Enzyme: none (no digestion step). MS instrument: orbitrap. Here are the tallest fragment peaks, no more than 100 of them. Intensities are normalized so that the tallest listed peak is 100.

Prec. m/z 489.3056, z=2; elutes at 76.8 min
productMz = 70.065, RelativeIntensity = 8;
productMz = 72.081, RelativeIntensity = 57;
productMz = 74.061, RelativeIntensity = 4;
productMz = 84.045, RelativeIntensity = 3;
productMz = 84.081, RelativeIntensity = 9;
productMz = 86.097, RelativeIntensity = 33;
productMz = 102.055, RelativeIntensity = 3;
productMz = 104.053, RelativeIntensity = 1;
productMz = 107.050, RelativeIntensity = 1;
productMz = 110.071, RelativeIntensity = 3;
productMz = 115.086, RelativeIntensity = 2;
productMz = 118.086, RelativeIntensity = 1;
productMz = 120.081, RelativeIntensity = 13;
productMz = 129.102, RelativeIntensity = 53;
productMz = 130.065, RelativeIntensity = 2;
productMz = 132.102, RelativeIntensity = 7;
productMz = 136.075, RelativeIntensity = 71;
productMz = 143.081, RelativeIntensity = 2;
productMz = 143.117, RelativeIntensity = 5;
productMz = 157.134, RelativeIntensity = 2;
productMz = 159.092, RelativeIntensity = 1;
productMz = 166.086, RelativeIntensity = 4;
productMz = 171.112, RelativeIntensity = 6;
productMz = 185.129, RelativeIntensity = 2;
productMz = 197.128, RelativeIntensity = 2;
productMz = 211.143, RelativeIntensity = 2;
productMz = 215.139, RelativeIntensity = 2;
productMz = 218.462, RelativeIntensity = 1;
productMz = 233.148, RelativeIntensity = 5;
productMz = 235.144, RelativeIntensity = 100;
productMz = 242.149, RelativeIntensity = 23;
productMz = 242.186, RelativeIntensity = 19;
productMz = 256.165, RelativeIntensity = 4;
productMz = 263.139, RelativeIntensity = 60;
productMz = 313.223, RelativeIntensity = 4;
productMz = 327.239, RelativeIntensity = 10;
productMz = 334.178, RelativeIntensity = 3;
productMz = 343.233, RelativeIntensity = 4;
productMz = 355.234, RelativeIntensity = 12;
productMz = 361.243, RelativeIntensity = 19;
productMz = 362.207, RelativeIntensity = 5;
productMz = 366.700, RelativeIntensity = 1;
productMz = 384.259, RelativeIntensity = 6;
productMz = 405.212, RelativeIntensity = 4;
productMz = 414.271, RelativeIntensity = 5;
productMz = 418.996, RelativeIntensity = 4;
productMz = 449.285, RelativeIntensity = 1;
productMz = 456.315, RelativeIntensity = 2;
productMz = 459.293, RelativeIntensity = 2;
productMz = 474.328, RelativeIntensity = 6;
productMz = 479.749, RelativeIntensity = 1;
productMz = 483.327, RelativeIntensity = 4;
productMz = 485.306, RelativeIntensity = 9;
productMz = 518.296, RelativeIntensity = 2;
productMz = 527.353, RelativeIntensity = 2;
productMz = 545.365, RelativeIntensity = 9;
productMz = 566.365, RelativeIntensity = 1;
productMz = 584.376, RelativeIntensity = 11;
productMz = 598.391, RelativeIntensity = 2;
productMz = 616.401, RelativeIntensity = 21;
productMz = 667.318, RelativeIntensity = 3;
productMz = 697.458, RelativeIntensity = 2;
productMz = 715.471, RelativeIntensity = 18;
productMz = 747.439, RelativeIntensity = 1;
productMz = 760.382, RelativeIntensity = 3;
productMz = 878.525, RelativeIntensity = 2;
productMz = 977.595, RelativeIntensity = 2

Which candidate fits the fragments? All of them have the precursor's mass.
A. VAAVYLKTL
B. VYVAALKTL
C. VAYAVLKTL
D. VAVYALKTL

Choose B, VYVAALKTL. Matched b and y ions stand at 7 for A, 10 for B, 8 for C and 7 for D.

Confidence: very strong
Explained peaks: 72.08: imm. V, 74.06: imm. T, 84.08: imm. K-NH3, 86.10: imm. L/I, 115.09: AA-CO internal, 132.10: y1, 136.08: imm. Y, 143.08: AA internal, 143.12: VA-CO internal, 157.13: AL-CO internal, 171.11: VA internal, 185.13: AL internal, 215.14: y2-H2O, 233.15: y2, 235.14: a2, 242.15: VAA internal, 242.19: LK internal, 256.17: AAL internal, 263.14: b2, 313.22: ALK internal, 334.18: YVA internal, 343.23: y3-H2O, 355.23: VAAL internal, 361.24: y3, 362.21: b3, 384.26: AALK internal, 405.21: YVAA internal, 414.27: ALKT internal, 456.32: y4-H2O, 474.33: y4, 527.35: y5-H2O, 545.37: y5, 598.39: y6-H2O, 616.40: y6, 697.46: y7-H2O, 715.47: y7, 878.53: y8, 977.60: precursor